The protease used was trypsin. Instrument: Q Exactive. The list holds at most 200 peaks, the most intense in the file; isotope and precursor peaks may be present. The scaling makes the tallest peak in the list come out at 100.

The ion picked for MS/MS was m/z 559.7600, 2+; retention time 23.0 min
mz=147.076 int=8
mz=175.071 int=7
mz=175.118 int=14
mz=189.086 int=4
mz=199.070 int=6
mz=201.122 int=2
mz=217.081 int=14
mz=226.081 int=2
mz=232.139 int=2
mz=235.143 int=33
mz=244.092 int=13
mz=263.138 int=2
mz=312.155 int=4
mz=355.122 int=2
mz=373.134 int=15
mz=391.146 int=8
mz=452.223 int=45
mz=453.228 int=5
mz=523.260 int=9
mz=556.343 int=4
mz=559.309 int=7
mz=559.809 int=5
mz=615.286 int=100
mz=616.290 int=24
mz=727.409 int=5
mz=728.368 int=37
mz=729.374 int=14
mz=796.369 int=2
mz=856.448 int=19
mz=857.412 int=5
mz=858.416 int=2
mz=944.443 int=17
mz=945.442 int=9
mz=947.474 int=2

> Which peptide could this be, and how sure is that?
SSSEIYGYGR
Probability correct: 0.99

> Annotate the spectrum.
147.076 a2, 175.071 b2, 175.118 y1, 189.086 SE-CO internal, 199.070 SE-H2O internal, 217.081 SE internal, 232.139 y2, 244.092 b3-H2O, 373.134 b4-H2O, 391.146 b4, 452.223 y4, 453.228 y4 13C, 615.286 y5, 616.290 y5 13C, 728.368 y6, 729.374 y6 13C, 857.412 y7, 858.416 y7 13C, 944.443 y8, 945.442 y8 13C